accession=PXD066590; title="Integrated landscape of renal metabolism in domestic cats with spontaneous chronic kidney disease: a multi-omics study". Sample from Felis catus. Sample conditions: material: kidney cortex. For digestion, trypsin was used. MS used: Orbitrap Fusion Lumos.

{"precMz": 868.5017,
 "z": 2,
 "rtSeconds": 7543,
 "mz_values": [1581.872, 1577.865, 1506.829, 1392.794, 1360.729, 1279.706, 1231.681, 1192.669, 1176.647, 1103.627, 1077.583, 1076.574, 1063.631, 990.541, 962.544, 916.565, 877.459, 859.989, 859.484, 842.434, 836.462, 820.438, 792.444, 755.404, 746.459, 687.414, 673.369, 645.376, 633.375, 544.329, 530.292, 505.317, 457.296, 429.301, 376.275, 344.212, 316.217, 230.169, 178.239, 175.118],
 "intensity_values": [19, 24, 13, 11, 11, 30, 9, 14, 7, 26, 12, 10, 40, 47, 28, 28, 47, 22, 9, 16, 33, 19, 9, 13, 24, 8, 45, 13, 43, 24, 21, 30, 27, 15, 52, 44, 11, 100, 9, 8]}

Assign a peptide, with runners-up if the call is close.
{"[+229.1629]-NLSEFGLIQEK[+229.1629]": 0.99}

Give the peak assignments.
ion	m/z
intact tag	230.17
y1	376.28
b7	990.54
b6	877.46
b4	673.37
b1	344.21
y3	633.38
y7	1063.63
y2	505.32
y9	1279.71
y6	916.57
b2	457.30
b8	1103.63
y4	746.46
b3	544.33
p-NH3++	859.99
b5	820.44
a2	429.30
y8	1192.67
a4	645.38
a1	316.22
y10	1392.79
b10	1360.73
b9	1231.68
a5	792.44
Likely interfering peptide: [+229.1629]-WNPGASPSNTGEVNFQSGIIAAR/3 at m/z 868.11, with y1 175.12, b2 530.29, y7 687.41, b5 755.40, b6 842.43, y9 962.54, y10 1076.57